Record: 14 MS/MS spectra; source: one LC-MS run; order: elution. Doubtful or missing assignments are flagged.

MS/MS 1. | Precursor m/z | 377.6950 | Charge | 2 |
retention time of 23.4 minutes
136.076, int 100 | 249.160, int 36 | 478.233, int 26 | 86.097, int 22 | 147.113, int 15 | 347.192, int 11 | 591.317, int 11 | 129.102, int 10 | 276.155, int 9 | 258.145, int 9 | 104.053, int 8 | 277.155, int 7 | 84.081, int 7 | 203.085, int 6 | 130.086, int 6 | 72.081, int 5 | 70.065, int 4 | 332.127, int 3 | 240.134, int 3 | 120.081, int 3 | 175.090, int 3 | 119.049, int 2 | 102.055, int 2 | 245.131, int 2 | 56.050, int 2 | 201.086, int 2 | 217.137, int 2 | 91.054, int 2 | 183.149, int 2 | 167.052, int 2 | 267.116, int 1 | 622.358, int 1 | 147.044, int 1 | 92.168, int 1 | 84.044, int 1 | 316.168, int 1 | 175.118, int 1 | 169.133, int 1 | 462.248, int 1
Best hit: YLMAGIS
Confidence: good
Modifications: none | Molecular formula: C34H55N7O10S
Fragment annotation: 86.097 [immonium L/I], 104.053 [immonium M], 136.076 [immonium Y], 175.090 [internal-MA-CO], 203.085 [internal-MA], 217.137 [internal-LM-CO], 245.131 [internal-LM], 249.160 [a2], 258.145 [y3-H2O], 276.155 [y3], 277.155 [b2], 316.168 [internal-LMA], 347.192 [y4], 478.233 [y5], 591.317 [y6]

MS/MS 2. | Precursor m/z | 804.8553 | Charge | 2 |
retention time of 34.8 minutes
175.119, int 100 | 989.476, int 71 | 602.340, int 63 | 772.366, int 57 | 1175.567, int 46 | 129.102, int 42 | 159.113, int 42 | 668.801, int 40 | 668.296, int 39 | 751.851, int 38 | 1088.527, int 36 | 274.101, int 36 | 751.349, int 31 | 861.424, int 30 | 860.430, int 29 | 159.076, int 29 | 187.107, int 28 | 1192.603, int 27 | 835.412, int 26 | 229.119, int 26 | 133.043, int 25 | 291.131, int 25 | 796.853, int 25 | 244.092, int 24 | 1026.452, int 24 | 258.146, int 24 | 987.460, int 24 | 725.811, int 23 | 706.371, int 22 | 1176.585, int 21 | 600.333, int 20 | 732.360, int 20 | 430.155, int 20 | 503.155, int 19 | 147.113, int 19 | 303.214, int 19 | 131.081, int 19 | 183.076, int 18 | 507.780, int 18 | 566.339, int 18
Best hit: SADC[+57.0215]SVEEEPW[+15.9949]KR
Confidence: fair
Other candidates: SADC[+57.0215]SVEEEP[+15.9949]WKR, speculative
Positional isomers that this scan does not fully resolve.
Fragment annotation (best match): 131.081 [a2], 133.043 [immonium C(cam)], 159.076 [b2], 159.113 [internal-SV-CO], 175.119 [y1], 187.107 [internal-SV], 229.119 [internal-VE], 274.101 [b3], 303.214 [y2], 503.155 [b5-H2O], 602.340 [y4], 668.296 [y10²⁺], 668.801 [y10²⁺ iso1], 725.811 [y11²⁺], 860.430 [y6], 989.476 [y7], 1088.527 [y8], 1175.567 [y9]

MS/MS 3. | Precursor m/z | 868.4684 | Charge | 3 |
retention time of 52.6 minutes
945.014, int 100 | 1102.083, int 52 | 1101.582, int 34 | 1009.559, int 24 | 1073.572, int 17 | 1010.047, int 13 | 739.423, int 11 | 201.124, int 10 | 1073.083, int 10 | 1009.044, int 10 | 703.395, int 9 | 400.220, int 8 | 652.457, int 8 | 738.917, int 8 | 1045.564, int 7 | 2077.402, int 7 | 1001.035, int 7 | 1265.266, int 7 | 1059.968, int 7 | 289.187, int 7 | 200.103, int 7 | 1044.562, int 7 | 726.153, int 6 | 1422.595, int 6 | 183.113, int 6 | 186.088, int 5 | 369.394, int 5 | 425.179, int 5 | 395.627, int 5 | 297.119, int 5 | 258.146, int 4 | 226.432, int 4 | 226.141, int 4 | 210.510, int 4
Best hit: unknown

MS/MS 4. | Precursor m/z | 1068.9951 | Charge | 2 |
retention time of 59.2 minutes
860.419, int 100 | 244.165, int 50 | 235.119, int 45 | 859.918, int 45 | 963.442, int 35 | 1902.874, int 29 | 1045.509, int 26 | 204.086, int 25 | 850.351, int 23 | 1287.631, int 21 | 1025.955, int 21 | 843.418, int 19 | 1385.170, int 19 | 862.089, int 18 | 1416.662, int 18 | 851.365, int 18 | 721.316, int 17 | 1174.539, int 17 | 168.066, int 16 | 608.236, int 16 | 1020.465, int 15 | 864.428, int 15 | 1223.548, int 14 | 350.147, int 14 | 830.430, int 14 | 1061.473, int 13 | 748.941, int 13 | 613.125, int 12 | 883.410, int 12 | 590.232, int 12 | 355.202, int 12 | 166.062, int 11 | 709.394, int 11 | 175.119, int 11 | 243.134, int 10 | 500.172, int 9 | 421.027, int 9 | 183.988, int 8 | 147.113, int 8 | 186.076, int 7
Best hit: PHDEELEIEMAAEAQAEPK
Confidence: firm
Modifications: none | Molecular formula: C90H141N23O35S
Fragment annotation: 147.113 [y1], 235.119 [b2], 243.134 [internal-EL], 244.165 [y2], 350.147 [b3], 355.202 [y3-H2O], 590.232 [b5-H2O], 608.236 [b5], 721.316 [b6], 843.418 [y8], 850.351 [b7], 963.442 [b8], 1020.465 [y18²⁺], 1045.509 [y10], 1174.539 [y11], 1223.548 [b10], 1287.631 [y12], 1416.662 [y13], 1902.874 [y17]

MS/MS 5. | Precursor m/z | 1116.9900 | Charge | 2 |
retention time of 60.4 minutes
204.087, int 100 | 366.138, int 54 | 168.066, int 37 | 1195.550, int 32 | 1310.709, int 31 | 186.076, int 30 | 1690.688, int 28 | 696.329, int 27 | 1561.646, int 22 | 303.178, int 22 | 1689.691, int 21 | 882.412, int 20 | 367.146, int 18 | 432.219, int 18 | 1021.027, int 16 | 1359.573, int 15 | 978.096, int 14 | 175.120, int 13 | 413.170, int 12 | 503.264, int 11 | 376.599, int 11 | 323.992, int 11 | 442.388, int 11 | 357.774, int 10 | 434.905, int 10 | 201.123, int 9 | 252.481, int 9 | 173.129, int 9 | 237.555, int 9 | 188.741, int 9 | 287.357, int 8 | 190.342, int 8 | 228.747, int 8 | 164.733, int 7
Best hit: TVNDLEDSYGQQ[+0.9840]WTYEQR
Confidence: speculative
Other candidates: TVNDLEDSYGQ[+0.9840]QWTYEQR, speculative
Positional isomers that this scan does not fully resolve.
Fragment annotation (best match): 173.129 [a2], 175.120 [y1], 201.123 [b2], 303.178 [y2], 413.170 [b4-NH3], 432.219 [y3], 696.329 [y5], 882.412 [y6], 1359.573 [y10], 1561.646 [y12], 1690.688 [y13]

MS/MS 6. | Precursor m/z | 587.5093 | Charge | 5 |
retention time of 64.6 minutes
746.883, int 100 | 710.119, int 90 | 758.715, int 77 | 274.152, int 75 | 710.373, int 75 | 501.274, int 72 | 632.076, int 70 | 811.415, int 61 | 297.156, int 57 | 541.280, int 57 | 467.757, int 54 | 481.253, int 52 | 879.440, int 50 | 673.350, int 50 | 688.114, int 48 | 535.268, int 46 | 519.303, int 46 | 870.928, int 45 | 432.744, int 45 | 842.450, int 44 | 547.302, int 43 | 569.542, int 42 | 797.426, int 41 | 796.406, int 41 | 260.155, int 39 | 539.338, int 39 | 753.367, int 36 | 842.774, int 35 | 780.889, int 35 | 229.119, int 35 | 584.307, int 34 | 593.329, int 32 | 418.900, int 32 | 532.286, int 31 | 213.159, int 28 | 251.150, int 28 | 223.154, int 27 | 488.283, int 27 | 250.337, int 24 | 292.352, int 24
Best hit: PAQLHIGFQALHQFC[+57.0215]ALHNQPPRPR
Confidence: good
Modifications: carbamidomethylation on C15 | Molecular formula: C132H201N43O32S
Fragment annotation: 223.154 [internal-LH-CO], 251.150 [internal-LH], 274.152 [b5²⁺], 297.156 [b3], 432.744 [b8²⁺], 481.253 [b13³⁺], 501.274 [y8²⁺], 519.303 [a5], 532.286 [b10²⁺], 547.302 [b5], 593.329 [y10²⁺], 673.350 [y11²⁺], 746.883 [y12²⁺], 758.715 [y19³⁺], 796.406 [y20³⁺], 870.928 [y14-NH3²⁺], 879.440 [y14²⁺]

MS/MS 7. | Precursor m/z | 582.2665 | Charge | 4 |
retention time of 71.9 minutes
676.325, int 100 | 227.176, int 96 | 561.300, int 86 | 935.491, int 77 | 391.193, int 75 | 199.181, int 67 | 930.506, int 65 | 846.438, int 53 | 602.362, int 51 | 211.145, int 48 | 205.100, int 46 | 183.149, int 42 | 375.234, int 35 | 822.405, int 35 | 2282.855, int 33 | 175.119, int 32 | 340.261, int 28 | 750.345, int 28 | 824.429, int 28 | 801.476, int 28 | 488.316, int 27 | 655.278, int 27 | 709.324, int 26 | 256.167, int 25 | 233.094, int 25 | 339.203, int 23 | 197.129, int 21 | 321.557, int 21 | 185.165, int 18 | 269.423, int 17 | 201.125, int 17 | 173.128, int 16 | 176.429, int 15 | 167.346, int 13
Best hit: TNGLGNHANESAHNMTDGLSER via the M+1 peak
Confidence: tentative
Other candidates: TN[+0.9840]GLGNHANESAHNMTDGLSER, speculative
Deamidation and a 13C precursor both add about 1 Da.
Fragment annotation (best match): 175.119 [y1], 391.193 [y3], 561.300 [y5], 676.325 [y6]

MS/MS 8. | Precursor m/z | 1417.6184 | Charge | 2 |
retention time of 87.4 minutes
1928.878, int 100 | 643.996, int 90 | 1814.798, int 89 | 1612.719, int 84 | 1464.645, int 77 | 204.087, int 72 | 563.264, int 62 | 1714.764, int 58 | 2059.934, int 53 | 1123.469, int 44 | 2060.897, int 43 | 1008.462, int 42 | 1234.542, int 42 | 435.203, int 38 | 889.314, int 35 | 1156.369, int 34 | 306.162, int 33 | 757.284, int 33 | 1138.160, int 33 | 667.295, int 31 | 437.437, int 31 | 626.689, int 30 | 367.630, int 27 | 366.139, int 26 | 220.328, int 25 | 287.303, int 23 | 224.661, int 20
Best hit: EAQNTC[+57.0215]AMLTTFNEVDMSNIQEMR via the M+1 peak
Confidence: speculative
Other candidates: EAQNTC[+57.0215]AMLTTFN[+0.9840]EVDMSNIQEMR, speculative
Deamidation and a 13C precursor both add about 1 Da.
Fragment annotation (best match): 306.162 [y2], 435.203 [y3], 563.264 [y4], 757.284 [b7-H2O], 889.314 [b8-NH3], 1008.462 [y8], 1123.469 [y9], 1464.645 [b13-H2O], 1612.719 [y13], 1814.798 [y15]

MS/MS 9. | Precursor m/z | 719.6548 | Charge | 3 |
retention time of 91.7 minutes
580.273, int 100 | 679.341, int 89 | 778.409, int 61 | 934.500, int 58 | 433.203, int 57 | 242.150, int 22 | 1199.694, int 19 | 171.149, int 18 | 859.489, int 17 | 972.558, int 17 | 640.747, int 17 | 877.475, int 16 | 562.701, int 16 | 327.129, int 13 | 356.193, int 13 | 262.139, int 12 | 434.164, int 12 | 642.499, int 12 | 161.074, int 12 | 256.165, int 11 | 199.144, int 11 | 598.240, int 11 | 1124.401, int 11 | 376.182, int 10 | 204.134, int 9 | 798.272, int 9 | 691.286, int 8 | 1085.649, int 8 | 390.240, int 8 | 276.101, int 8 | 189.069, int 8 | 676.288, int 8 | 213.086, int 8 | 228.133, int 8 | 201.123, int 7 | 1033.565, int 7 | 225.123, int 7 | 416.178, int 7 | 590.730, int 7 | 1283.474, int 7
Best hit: GMSLNLEPDNVGVVVFGNDK and an iron(III) ion in place of three protons (+52.911 Da), position not fixed by the fragments
Confidence: good
Fragment annotation: 161.074 [a2], 171.149 [internal-VV-CO], 189.069 [b2], 199.144 [internal-VV], 201.123 [internal-SL], 213.086 [internal-PD], 228.133 [internal-LN], 256.165 [internal-VGV], 262.139 [y2], 276.101 [b3], 327.129 [internal-PDN], 376.182 [y3], 416.178 [y4-NH3], 433.203 [y4], 434.164 [internal-FGND], 580.273 [y5], 679.341 [y6], 778.409 [y7], 798.272 [b7], 877.475 [y8], 934.500 [y9], 1033.565 [y10], 1124.401 [b10]

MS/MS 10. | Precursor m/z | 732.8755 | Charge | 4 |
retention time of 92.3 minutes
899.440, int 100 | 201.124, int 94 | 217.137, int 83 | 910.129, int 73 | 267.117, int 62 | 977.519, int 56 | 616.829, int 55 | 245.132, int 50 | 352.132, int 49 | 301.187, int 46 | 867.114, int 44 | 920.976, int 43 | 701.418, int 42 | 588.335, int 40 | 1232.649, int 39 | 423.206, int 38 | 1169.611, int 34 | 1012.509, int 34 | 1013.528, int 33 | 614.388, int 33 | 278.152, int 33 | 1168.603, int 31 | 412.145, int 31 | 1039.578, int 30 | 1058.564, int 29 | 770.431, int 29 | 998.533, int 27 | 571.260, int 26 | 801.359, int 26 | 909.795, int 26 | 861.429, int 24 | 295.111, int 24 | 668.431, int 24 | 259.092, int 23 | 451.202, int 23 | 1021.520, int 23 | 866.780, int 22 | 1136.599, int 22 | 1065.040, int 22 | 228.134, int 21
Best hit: SLEELNLSHNNLMSLPHDLFTPLHR via the M+1 peak
Confidence: tentative
Other candidates: SLEELN[+0.9840]LSHNNLMSLPHDLFTPLHR, speculative
Deamidation and a 13C precursor both add about 1 Da.
Fragment annotation (best match): 201.124 [b2], 616.829 [y10²⁺], 770.431 [y6], 866.780 [y22³⁺], 867.114 [y22³⁺ iso1], 909.795 [y23³⁺], 910.129 [y23³⁺ iso1], 998.533 [y8], 1012.509 [y17-H2O²⁺], 1021.520 [y17²⁺], 1065.040 [y18²⁺], 1232.649 [y10]

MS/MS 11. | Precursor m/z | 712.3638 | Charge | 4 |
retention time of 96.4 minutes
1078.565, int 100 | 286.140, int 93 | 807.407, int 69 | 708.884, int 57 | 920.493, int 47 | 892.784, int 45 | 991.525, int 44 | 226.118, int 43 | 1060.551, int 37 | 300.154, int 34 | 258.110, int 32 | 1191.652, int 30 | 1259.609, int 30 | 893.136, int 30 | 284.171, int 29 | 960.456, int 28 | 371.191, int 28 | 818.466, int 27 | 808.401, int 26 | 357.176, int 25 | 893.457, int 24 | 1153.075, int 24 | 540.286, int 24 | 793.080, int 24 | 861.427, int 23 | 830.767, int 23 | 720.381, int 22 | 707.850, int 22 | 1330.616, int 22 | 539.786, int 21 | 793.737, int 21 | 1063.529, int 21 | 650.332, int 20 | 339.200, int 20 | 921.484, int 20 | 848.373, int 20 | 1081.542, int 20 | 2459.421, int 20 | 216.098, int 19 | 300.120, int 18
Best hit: VADALAN[-17.0265]AAGHLDDLPGALSALSDLHAHK
Confidence: speculative
Fragment annotation: 226.118 [internal-PGA], 258.110 [internal-ADA], 284.171 [y2], 286.140 [b3], 300.154 [internal-DAL], 357.176 [b4], 371.191 [internal-ADAL], 539.786 [y10²⁺], 540.286 [y10²⁺ iso1], 708.884 [y14²⁺], 720.381 [y6], 793.080 [y24³⁺], 807.407 [y7], 830.767 [y25³⁺], 892.784 [y27³⁺], 920.493 [y8], 991.525 [y9], 1060.551 [y10-H2O], 1078.565 [y10], 1191.652 [y11]

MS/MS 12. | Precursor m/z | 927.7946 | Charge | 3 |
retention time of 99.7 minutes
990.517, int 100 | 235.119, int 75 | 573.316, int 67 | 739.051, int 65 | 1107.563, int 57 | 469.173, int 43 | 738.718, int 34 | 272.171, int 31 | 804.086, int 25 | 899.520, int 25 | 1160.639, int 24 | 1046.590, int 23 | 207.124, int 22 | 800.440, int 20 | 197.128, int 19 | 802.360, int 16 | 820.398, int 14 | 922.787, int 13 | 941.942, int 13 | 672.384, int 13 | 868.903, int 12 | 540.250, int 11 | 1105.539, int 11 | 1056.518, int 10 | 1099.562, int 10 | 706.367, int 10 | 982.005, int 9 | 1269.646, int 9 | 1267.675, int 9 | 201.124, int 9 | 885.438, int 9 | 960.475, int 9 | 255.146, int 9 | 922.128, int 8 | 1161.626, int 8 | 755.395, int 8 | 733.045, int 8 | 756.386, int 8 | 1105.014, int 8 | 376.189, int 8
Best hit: C[+39.9949]LDPVPHPINFGGPHNFVQVPGFPR
Confidence: speculative
Fragment annotation: 197.128 [internal-PV], 207.124 [internal-PH-CO], 235.119 [internal-PH], 255.146 [y2-NH3], 272.171 [y2], 469.173 [b4], 573.316 [y5], 672.384 [y6], 706.367 [internal-PHPINF], 800.440 [y7], 802.360 [b7], 885.438 [y16²⁺], 899.520 [y8], 922.128 [precursor-NH3³⁺], 941.942 [b17²⁺], 982.005 [y18-NH3²⁺], 990.517 [y18²⁺], 1046.590 [y9], 1107.563 [y20²⁺], 1160.639 [y10]

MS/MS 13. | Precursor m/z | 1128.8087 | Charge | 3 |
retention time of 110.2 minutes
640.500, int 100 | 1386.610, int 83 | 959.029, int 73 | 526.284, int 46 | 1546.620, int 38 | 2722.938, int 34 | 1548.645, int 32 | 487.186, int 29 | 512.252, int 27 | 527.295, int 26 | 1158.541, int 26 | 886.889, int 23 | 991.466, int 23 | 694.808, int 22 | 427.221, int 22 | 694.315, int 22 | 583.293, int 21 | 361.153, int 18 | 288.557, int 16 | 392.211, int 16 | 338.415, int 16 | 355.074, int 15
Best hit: TDPLVQEN[+0.9840]GC[+57.0215]EEYGIMC[+57.0215]PMEEVMSAAMYK via the M+1 peak
Confidence: tentative
Other candidates: TDPLVQENGC[+57.0215]EEYGIMC[+57.0215]PMEEVMSAAMYK via the M+2 peak, speculative
Deamidation and a 13C precursor both add about 1 Da.
Fragment annotation (best match): 361.153 [internal-MSAA], 427.221 [b4], 487.186 [internal-PMEE], 512.252 [y4], 526.284 [b5], 583.293 [y5], 886.889 [y15-H2O²⁺], 1386.610 [y12], 1546.620 [y13]

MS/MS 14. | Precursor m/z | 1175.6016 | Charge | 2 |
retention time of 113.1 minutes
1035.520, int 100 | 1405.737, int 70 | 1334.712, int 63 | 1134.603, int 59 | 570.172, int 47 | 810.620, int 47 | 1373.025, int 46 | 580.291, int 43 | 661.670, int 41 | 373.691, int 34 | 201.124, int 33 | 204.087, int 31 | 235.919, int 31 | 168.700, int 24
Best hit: GLGSDLDSSLASLVGN[+0.9840]LGISGTTSK
Confidence: tentative
Fragment annotation: 201.124 [internal-SL], 580.291 [y6], 1035.520 [y11], 1134.603 [y12], 1334.712 [y14], 1405.737 [y15]

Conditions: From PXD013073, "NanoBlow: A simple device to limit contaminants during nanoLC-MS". The sample material stems from Mus musculus. Conditions of this sample: material: brain tryptic digest; dose: 100 ng peptide injected. The digest was prepared with trypsin. Tandem mass spectra were obtained on Q Exactive by means of HCD fragmentation.